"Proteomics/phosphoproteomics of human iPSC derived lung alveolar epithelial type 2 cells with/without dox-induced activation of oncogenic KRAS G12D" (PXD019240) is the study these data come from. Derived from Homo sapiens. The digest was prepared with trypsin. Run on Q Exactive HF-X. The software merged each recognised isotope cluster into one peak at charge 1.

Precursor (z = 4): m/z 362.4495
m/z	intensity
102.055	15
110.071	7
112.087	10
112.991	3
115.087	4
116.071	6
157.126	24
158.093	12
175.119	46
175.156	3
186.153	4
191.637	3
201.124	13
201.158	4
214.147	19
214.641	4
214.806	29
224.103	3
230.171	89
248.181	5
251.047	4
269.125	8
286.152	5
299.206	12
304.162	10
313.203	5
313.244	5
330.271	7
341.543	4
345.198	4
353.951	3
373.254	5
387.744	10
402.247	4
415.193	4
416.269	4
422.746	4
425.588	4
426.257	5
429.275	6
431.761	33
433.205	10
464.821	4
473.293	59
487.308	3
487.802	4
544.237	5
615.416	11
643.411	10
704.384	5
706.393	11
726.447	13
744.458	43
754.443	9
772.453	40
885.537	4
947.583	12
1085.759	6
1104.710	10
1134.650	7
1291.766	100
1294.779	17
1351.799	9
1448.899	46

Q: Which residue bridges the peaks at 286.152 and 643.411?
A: The spacing comes out at 357.259. That corresponds to lysine (K) with a TMT 6/10/11-plex tag, residue mass 357.258.

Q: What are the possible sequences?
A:
  ERK[TMT6plex]ELEEER 99%

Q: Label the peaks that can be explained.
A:
175.119 → y1
304.162 → y2
433.205 → y3
286.152 → b2
643.411 → b3
772.453 → b4
885.537 → b5
158.093 → y1-NH3
415.193 → y3-H2O
544.237 → y4-H2O
269.125 → b2-NH3
313.203 → b3-H2O²⁺
754.443 → b4-H2O
102.055 → a1
615.416 → a3
744.458 → a4
112.087 → immonium R-NH3
230.171 → intact tag

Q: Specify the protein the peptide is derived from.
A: Nuclear mitotic apparatus protein 1 (NUMA1, Q14980), residues 753 to 761.

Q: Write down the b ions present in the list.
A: b2, b3, b4 and b5.

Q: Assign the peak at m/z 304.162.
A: The ion y2 accounts for m/z 304.162: the last 2 residues (ER), charge 1+.